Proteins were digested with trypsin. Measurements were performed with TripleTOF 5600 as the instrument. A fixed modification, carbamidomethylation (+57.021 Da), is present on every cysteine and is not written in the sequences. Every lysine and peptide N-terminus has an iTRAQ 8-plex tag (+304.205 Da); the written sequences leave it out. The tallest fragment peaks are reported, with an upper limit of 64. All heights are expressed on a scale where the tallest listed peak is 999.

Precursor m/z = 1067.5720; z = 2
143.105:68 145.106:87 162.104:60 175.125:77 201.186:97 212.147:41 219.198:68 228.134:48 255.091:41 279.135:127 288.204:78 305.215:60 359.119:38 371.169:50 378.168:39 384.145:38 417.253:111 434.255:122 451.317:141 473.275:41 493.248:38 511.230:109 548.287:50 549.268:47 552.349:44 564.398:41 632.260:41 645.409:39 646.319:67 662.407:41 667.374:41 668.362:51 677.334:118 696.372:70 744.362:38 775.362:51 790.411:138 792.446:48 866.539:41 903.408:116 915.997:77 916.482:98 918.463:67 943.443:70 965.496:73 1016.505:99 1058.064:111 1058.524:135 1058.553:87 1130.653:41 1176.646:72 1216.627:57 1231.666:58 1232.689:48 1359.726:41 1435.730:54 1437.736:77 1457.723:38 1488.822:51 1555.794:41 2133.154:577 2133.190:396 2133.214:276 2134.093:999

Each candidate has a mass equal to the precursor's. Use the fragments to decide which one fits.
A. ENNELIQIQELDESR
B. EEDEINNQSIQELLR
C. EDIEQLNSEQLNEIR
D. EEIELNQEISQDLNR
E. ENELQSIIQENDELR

Candidate E.

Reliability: 0.99
Marked peaks:
288.204	y2
305.215	tag ion
417.253	y3
434.255	b1
548.287	b2
646.319	y5
677.334	b3
775.362	y6
790.411	b4
903.408	y7
1016.505	y8
1058.553	precursor-H2O++
1216.627	y10
1231.666	b8
1359.726	b9
2134.093	precursor